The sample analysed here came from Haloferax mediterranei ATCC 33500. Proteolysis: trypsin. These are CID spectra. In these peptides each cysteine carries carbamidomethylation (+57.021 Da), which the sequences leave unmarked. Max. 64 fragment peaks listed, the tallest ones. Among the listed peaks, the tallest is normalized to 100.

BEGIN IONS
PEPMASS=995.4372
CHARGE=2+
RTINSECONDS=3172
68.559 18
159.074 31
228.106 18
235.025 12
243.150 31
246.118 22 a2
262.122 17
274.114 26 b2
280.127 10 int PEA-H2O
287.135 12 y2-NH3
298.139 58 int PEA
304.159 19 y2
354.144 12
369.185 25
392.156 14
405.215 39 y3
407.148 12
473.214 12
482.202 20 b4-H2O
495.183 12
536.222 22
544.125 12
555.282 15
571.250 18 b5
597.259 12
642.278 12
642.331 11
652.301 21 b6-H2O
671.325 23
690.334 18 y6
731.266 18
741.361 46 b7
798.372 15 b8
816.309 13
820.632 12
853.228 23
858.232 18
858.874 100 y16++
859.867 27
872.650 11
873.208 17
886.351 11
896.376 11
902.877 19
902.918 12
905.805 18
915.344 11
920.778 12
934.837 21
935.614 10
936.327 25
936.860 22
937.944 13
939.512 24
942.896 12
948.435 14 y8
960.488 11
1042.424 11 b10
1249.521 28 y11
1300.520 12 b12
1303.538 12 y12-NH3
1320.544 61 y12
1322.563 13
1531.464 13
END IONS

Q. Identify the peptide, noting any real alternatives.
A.
1. WSPEAVAGDEEEGEVTER (0.99)

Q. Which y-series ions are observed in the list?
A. y2, y3, y6, y8, y11, y12 and y16.

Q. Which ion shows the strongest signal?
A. The identity of the m/z 858.874 peak is y16++: the last 16 residues (PEAVAGDEEEGEVTER), charge 2+.

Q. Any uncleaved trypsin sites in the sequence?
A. Missed cleavages: none.